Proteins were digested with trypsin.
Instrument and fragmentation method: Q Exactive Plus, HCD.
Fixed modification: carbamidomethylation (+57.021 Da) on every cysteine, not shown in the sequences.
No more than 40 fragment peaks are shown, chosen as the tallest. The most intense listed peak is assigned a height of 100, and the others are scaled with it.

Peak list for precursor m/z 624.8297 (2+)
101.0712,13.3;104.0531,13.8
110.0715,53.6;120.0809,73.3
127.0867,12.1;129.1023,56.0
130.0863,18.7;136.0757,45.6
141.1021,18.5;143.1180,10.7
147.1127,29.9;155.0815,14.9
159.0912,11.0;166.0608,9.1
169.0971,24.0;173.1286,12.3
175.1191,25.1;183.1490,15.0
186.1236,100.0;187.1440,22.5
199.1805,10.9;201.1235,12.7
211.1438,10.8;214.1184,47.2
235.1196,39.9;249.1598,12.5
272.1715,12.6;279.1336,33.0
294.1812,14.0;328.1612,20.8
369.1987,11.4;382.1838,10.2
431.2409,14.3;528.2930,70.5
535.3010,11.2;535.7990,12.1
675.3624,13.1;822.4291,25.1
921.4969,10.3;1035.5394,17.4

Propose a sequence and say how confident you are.
NVNVFFPHFK
Confidence: 99%
Could also be: none close

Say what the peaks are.
* 110.0715 = H immonium
* 120.0809 = F immonium
* 129.1023 = y1-H2O
* 130.0863 = y1-NH3
* 147.1127 = y1
* 186.1236 = a2
* 214.1184 = b2
* 235.1196 = internal PH
* 294.1812 = y2
* 328.1612 = b3
* 431.2409 = y3
* 528.2930 = y4
* 675.3624 = y5
* 822.4291 = y6
* 921.4969 = y7
* 1035.5394 = y8

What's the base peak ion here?
m/z 186.1236 is a2: the first 2 residues (NV), charge 1+, minus CO.